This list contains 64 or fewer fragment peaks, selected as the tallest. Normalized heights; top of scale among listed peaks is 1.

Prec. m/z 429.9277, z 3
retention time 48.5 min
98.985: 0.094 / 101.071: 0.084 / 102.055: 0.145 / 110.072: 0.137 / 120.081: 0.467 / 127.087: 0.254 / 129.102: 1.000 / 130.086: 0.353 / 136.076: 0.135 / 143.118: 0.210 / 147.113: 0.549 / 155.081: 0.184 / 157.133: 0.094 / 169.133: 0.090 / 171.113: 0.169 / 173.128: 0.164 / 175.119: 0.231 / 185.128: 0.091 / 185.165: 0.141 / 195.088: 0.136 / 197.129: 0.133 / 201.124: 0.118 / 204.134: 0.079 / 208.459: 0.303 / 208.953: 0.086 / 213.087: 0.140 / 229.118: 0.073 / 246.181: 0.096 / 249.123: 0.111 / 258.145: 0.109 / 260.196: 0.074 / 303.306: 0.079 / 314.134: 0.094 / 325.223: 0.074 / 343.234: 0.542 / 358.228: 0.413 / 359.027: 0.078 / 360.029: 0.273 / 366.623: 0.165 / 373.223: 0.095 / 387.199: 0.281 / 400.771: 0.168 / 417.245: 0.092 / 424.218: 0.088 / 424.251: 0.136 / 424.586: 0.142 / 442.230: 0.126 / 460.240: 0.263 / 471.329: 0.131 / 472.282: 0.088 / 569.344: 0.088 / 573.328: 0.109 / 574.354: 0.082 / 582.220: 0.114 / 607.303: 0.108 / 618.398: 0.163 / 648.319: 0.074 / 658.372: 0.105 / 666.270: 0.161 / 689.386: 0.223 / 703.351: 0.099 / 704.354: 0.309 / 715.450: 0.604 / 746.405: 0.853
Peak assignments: 129.10 y1-H2O | 715.45 y6 | 147.11 y1 | 343.23 y3 | 120.08 imm(F) | 358.23 y6^2 | 130.09 y1-NH3 | 460.24 b4 | 618.40 y5 | 424.59 parent-NH3^3 M+1 | 424.25 parent-NH3^3 | 471.33 y4 | 442.23 b4-H2O | 258.15 b2 | 573.33 b5 | 246.18 y2 | 373.22 PFK internal | 569.34 PFKPV internal | 325.22 y3-H2O
Leading candidate: KQ[Deamidated]TTLPFKPVK, 99%
Modifications: deamidation on Q2
Theoretical neutral mass: 1286.7598 Da
Mass error: +1.1 ppm
Bonds covered: 8 of 10
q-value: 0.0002
Protein match: DNA topoisomerase 2-alpha (Top2a, Q01320)
Measured neutral mass: 1286.761 Da
Residues the ladder does not order: K1-Q2

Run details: Organism of origin: Mus musculus. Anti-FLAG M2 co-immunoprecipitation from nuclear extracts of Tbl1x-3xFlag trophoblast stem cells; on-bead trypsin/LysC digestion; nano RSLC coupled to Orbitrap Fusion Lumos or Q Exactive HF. The sample: strain: TSGFP trophoblast stem cell line; material: trophoblast stem cells; genotype: Tbl1x-3xFlag overexpression; treatment: PD0325901; dose: 3 µM; extract: anti-FLAG co-immunoprecipitation of nuclear extract, on-bead digest; method: Q Exactive HF. Enzymatic digestion was performed using trypsin. The fragmentation method was HCD.